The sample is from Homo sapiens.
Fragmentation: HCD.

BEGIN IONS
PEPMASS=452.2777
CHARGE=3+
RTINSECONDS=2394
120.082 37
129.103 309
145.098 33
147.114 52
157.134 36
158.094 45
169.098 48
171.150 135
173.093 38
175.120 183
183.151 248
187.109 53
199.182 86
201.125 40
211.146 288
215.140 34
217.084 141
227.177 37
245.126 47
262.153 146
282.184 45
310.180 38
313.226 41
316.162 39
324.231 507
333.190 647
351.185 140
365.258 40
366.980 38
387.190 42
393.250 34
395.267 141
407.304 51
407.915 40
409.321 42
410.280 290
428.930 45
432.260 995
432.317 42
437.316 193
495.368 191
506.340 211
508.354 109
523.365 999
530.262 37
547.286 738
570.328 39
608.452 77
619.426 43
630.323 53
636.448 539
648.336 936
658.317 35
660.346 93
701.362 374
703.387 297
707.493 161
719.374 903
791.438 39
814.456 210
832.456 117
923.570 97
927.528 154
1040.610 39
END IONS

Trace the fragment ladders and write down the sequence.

Since the precursor at m/z 452.2777 has charge 3+, its neutral mass is 1353.811 Da.

We read the y series from the C-terminus, starting from water plus a proton (19.018):
y1 175.120: +156.102 = R
y2 262.153: +87.033 = S
y3 333.190: +71.037 = A
y4 432.260: +99.070 = V
y5 547.286: +115.026 = D
y6 648.336: +101.050 = T
y7 719.374: +71.038 = A
y8 832.456: +113.082 = L/I
From the end of the y ladder to the whole peptide (MH+): 522.36 = an unresolved gap

b series, N-terminal residue first, counted from a proton (1.007):
b 410.280: +409.273 = an unresolved gap
b 523.365: +113.085 = L/I
b 636.448: +113.083 = L/I
b 707.493: +71.045 = A
b 923.570: +216.077 = a gap consistent with D + T, or E + S

From these steps alone: <gap 409.273>LLATDVASR. L stands for leucine or isoleucine, which have the same mass.

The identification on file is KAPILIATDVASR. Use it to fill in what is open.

Gap 409.273 -> KAPI (409.269)
Total: 1353.798 Da calculated, 1353.811 Da from the precursor.

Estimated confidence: 0.99
Annotated peaks: internal-AT-CO at 145.098, y1-NH3 at 158.094, internal-AP at 169.098, internal-AT at 173.093, y1 at 175.120, internal-PI-CO at 183.151, internal-IL-CO at 199.182, internal-PI at 211.146, internal-TD at 217.084, internal-IL at 227.177, y2-NH3 at 245.126, y2 at 262.153, internal-API at 282.184, y3-NH3 at 316.162, internal-PIL at 324.231, y3 at 333.190, y7-H2O 2+ at 351.185, internal-ATDV at 387.190, b4-NH3 at 393.250, internal-APIL at 395.267, b4 at 410.280, y4 at 432.260, internal-PILI at 437.316, a5 at 495.368, b5-NH3 at 506.340, internal-PILIA at 508.354, b5 at 523.365, y5-NH3 at 530.262, y5 at 547.286, a6 at 608.452, b6-NH3 at 619.426, y6-H2O at 630.323, b6 at 636.448, y6 at 648.336, y7-H2O at 701.362, b7 at 707.493, y7 at 719.374, y8-H2O at 814.456, y8 at 832.456, b9 at 923.570, y9-H2O at 927.528, y10-H2O at 1040.610